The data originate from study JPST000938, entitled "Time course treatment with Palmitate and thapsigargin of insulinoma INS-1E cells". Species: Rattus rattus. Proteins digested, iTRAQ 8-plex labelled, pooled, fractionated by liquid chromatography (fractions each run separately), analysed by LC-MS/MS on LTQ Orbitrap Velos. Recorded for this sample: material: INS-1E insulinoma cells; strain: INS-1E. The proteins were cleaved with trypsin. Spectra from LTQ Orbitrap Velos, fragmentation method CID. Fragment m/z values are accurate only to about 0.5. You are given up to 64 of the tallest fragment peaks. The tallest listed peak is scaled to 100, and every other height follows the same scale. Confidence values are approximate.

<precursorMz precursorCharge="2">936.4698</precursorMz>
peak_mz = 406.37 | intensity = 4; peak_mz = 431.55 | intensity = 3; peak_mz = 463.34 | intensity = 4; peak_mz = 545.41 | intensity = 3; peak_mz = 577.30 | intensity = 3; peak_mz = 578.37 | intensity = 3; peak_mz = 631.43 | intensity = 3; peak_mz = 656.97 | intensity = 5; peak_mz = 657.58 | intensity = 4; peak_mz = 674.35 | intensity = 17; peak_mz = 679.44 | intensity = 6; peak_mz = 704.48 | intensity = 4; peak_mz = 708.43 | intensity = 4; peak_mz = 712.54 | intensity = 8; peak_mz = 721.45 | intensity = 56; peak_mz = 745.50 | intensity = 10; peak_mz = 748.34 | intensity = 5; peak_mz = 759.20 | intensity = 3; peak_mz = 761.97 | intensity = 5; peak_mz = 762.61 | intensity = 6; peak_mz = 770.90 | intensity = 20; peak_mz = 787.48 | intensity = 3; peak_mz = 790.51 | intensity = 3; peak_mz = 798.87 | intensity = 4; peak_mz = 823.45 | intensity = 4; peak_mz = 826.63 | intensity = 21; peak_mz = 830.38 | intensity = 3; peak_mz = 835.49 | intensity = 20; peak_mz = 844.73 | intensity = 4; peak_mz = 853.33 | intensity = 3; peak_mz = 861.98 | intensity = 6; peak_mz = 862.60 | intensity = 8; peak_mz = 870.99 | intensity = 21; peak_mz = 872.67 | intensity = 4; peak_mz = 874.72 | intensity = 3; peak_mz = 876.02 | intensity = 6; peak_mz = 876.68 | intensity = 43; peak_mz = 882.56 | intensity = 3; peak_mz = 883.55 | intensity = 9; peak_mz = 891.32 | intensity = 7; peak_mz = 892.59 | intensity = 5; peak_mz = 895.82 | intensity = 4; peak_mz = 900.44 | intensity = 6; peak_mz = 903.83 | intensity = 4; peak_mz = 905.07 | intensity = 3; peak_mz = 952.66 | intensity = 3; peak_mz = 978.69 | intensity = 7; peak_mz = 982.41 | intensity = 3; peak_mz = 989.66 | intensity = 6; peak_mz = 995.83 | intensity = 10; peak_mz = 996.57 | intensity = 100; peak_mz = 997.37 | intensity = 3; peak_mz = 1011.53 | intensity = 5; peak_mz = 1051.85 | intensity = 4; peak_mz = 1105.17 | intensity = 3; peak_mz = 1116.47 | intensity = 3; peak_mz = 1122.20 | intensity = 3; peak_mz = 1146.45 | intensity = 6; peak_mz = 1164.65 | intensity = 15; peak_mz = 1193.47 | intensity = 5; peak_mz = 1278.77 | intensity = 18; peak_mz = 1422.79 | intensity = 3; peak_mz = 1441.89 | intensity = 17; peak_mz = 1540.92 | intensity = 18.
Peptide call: (itraq8)-TGDTGM(ox)LPANYVEAI
Match confidence: high, 99%
Chemical formula: C74[13C]7H130N19[15N]O28S | Precursor mass error: -2.1 ppm | Share of listed intensity explained: 41% | Bonds covered: 9 of 14 | From protein: LIM and SH3 domain protein 1 (Lasp1, Q99MZ8) | Protein positions: 249-263
Marked peaks: b1 406.37; b2 463.34; b4 679.44; y6 708.43; y8 876.68; b6 883.55; b7-H2O 978.69; y9 989.66; b7 996.57; b9 1164.65; b10 1278.77; b11 1441.89; b12 1540.92